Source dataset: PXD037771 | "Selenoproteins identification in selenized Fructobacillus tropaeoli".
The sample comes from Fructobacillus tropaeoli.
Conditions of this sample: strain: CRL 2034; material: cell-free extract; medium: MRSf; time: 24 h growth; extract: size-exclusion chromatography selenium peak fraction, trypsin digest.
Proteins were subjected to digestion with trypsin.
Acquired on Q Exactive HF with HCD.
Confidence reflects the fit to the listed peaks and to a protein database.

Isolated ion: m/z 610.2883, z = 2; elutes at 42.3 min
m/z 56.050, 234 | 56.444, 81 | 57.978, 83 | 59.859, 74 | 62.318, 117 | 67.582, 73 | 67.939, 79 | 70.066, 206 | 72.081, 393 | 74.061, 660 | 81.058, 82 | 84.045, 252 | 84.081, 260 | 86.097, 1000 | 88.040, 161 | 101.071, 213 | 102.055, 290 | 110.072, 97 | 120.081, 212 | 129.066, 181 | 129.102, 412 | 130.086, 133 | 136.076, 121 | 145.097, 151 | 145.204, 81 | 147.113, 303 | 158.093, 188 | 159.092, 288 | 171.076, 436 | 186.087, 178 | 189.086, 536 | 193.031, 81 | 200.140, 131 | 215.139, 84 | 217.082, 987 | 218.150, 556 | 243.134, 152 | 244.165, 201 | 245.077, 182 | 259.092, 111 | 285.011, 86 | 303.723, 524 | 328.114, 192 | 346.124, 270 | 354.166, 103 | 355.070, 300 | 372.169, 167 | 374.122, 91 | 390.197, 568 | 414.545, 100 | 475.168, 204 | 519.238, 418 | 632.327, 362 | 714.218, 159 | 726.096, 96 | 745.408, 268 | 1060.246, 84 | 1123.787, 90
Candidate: TDEELLEGDAK - 99%
Modified residues: none | Chemical formula: C50H82N12O23 | Calculated mass: 1218.5616 Da | Precursor error: +0.4 ppm | Cleavages seen: 8 of 10 | Measured neutral mass: 1218.562 Da | Order taken from the database: T1-D2, G8-D9
Ions assigned:
74.061 → a1
84.045 → imm(E-H2O)
84.081 → imm(K-NH3)
86.097 → imm(L/I)
88.040 → imm(D)
102.055 → imm(E)
129.102 → y1-H2O
130.086 → y1-NH3
147.113 → y1
189.086 → a2
200.140 → y2-H2O
215.139 → internal EL-CO
217.082 → b2
218.150 → y2
243.134 → internal EL
245.077 → internal DE
259.092 → internal EE
328.114 → b3-H2O
346.124 → b3
374.122 → internal DEE
390.197 → y4
475.168 → b4
519.238 → y5
632.327 → y6
745.408 → y7